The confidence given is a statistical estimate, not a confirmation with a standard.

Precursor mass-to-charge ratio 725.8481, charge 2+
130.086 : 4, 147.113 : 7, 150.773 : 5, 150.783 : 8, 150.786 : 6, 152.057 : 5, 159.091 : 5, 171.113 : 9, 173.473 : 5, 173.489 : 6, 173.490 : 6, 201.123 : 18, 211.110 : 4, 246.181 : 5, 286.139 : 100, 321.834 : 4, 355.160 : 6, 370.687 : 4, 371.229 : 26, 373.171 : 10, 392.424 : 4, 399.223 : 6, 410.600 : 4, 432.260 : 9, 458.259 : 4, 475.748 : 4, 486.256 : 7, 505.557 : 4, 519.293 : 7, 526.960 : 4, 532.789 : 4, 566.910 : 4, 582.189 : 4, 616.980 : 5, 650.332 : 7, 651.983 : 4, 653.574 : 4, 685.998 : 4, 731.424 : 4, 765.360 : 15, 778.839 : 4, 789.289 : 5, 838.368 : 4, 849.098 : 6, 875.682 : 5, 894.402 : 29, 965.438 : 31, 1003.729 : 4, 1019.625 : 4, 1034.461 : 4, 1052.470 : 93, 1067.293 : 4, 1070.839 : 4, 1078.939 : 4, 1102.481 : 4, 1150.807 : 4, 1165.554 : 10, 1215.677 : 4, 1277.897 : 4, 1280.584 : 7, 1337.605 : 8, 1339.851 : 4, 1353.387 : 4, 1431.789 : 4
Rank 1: LGDISAEDMSWVK
Estimated confidence: confident, 99%
Modified residues: none | Elemental formula: C63H99N15O22S | Cleavages seen: 12 of 12
What each peak is: 130.086 is y1-NH3; 147.113 is y1; 159.091 is imm. W; 171.113 is b2; 201.123 is internal IS; 246.181 is y2; 286.139 is b3; 371.229 is a4; 373.171 is internal GDIS; 399.223 is b4; 432.260 is y3; 458.259 is a5; 486.256 is b5; 519.293 is y4; 650.332 is y5; 765.360 is y6; 894.402 is y7; 965.438 is y8; 1034.461 is y9-H2O; 1052.470 is y9; 1165.554 is y10; 1280.584 is y11; 1337.605 is y12

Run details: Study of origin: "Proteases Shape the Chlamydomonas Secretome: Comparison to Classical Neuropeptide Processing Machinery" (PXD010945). The sample was obtained from Chlamydomonas reinhardtii. The sample: material: soluble secretome of mating gametes; extract: SDS-PAGE gel slice, tryptic digest. The peptides result from digestion with trypsin. The mass spectrometer was Orbitrap Fusion.